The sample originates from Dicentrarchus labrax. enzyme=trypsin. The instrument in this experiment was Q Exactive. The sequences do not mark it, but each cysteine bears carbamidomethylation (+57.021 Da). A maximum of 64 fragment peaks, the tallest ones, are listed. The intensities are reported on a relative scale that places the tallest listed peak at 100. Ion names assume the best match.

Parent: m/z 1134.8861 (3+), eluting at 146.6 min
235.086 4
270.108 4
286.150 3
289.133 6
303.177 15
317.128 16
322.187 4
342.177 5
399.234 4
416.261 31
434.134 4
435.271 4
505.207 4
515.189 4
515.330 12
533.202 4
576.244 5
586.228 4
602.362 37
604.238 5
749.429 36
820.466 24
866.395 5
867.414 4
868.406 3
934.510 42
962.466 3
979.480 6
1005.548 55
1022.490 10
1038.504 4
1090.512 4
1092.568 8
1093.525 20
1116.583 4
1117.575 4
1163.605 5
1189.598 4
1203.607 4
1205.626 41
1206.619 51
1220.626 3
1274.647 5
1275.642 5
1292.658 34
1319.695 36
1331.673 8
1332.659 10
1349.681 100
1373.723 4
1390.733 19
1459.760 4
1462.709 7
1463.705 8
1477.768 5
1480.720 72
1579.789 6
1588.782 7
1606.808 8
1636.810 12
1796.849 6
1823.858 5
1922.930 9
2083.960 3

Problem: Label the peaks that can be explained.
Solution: 303.177 y2, 416.261 y3, 515.330 y4, 602.362 y5, 749.429 y6, 820.466 y7, 934.510 y8, 1005.548 y9, 1205.626 y11, 1292.658 y12, 1349.681 y13, 1480.720 y14, 1579.789 y15, 1636.810 y16, 1796.849 y17, 2083.960 y20, 342.177 b3, 1022.490 b9, 1093.525 b10, 1206.619 b11, 1319.695 b12, 1390.733 b13, 1477.768 b14, 1606.808 b15, 1823.858 b17, 1922.930 b18, 286.150 y2-NH3, 399.234 y3-NH3, 1116.583 y10-H2O, 1274.647 y12-H2O, 1275.642 y12-NH3, 1331.673 y13-H2O, 1332.659 y13-NH3, 1462.709 y14-H2O, 1463.705 y14-NH3, 867.414 b8-H2O, 868.406 b8-NH3, 1459.760 b14-H2O, 1588.782 b15-H2O, 1090.512 b21-H2O^2+, 317.128 int. CGV, 322.187 int. HAL, 434.134 int. SECG, 435.271 int. HALI

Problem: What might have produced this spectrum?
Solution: VQNTDDLVHALIASECGVMGSAEANAFSVLQR [confident, 99%]

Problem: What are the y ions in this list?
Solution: y2, y3, y4, y5, y6, y7, y8, y9, y11, y12, y13, y14, y15, y16, y17 and y20.